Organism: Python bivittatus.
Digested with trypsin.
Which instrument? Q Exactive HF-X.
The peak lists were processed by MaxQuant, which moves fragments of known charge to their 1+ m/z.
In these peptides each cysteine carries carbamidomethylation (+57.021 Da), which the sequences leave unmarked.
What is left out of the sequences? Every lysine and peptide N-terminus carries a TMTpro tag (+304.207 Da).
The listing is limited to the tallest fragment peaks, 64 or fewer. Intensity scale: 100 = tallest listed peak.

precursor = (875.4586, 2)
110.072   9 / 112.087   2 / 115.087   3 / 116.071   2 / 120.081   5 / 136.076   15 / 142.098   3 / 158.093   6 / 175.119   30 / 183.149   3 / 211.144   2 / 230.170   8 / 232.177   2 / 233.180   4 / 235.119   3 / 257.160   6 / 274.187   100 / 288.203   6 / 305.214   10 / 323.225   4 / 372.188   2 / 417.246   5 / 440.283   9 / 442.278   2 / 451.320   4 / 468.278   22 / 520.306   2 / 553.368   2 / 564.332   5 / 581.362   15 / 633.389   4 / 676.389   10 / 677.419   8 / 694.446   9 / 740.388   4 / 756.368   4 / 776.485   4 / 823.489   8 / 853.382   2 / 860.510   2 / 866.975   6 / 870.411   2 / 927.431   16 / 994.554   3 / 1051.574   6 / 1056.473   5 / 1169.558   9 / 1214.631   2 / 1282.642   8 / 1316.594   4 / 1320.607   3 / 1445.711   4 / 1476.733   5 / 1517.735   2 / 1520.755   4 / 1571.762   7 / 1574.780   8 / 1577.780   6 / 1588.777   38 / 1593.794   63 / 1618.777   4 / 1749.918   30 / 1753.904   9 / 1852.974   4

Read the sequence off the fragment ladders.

With a charge of 2+, the precursor at m/z 875.4586 amounts to 1748.903 Da as a neutral molecule.

Reading the y ions from the C-terminus, with water plus a proton (19.018) as the start:
y1 175.119: +156.101 = R
y2 274.187: +99.068 = V
y? 756.368: +482.181 = an open gap
y? 870.411: +114.043 = N
y? 927.431: +57.020 = G
y? 1056.473: +129.042 = E
y? 1169.558: +113.085 = L/I
y? 1282.642: +113.084 = L/I
Remaining mass between the last y ion and MH+: 467.27 = Y with the terminal +304.21

From the N-terminus, the b series, with one proton (1.007) as its origin:
b1 468.278: +467.271 = Y with the terminal +304.21
b2 581.362: +113.084 = L/I
b3 694.446: +113.084 = L/I
b4 823.489: +129.043 = E
b6 994.554: +171.065 = a gap consistent with G + N
b7 1051.574: +57.020 = G
b8 1214.631: +163.057 = Y
b10 1476.733: +262.102 = a gap consistent with D + F
Last b ion to MH+ minus water: 255.17 = a gap consistent with R + V

The steps fix YLLEGNGY<gap 262.102>VR, where a mass stands for residues that they leave open. Read L as L or I.

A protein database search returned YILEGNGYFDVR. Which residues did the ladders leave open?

FD accounts for the 262.102 gap (calc. 262.095).
Peptide mass: 1748.906 Da (calculated).

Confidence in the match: 0.99
Fragment ions:
175.119	y(1)
274.187	y(2)
756.368	y(6)
870.411	y(7)
927.431	y(8)
1056.473	y(9)
1169.558	y(10)
1282.642	y(11)
468.278	b(1)
581.362	b(2)
694.446	b(3)
823.489	b(4)
994.554	b(6)
1051.574	b(7)
1214.631	b(8)
1476.733	b(10)
158.093	y(1)-NH3
257.160	y(2)-NH3
372.188	y(3)-NH3
853.382	y(7)-NH3
440.283	a(1)
553.368	a(2)
1749.918	prec
112.087	R-NH3 immonium
120.081	F immonium
136.076	Y immonium
305.214	whole tag